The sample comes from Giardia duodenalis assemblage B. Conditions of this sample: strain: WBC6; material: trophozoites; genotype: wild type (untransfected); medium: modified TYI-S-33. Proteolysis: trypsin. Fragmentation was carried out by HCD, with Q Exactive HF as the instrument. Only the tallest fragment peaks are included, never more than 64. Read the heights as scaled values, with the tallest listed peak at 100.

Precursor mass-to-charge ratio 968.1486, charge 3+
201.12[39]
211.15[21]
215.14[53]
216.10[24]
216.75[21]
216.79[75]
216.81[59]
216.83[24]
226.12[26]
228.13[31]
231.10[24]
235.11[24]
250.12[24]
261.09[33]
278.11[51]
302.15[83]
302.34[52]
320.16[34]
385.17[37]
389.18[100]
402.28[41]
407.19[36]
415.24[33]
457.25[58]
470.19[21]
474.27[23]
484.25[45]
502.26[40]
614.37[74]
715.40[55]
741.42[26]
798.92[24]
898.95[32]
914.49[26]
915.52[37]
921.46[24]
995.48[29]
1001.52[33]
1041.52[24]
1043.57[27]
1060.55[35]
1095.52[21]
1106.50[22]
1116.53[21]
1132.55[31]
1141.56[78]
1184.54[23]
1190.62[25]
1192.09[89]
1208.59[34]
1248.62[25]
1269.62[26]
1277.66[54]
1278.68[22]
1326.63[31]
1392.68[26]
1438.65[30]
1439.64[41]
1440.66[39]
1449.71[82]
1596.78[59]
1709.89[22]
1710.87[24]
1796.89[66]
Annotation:
m/z 402.28: y(3)
m/z 614.37: y(5)
m/z 715.40: y(6)
m/z 915.52: y(8)
m/z 1043.57: y(9)
m/z 1190.62: y(10)
m/z 1277.66: y(11)
m/z 1392.68: y(12)
m/z 1449.71: y(13)
m/z 1596.78: y(14)
m/z 798.92: y(14) 2+
m/z 1709.89: y(15)
m/z 1796.89: y(16)
m/z 898.95: y(16) 2+
m/z 1041.52: y(19) 2+
m/z 1141.56: y(21) 2+
m/z 1192.09: y(22) 2+
m/z 1248.62: y(23) 2+
m/z 320.16: b(3)
m/z 407.19: b(4)
m/z 1132.55: y(21)-H2O 2+
m/z 302.15: b(3)-H2O
m/z 389.18: b(4)-H2O
m/z 502.26: b(5)-H2O
m/z 215.14: internal IT
m/z 231.10: internal TE
m/z 235.11: internal FS
Sequences that fit: {"ATFSITEADAVSLFGDSFQSITPDKVR": "90%"}
PTMs: none; Elemental formula: C129H200N32O44; Calculated mass: 2901.4396 Da; Error: -5.4 ppm; Matched intensity: 51%; Measured neutral mass: 2901.424 Da; Residues the ladder does not order: A1-F3, E7-A8, D9-V11, S20-I21, P23-D24, K25-R27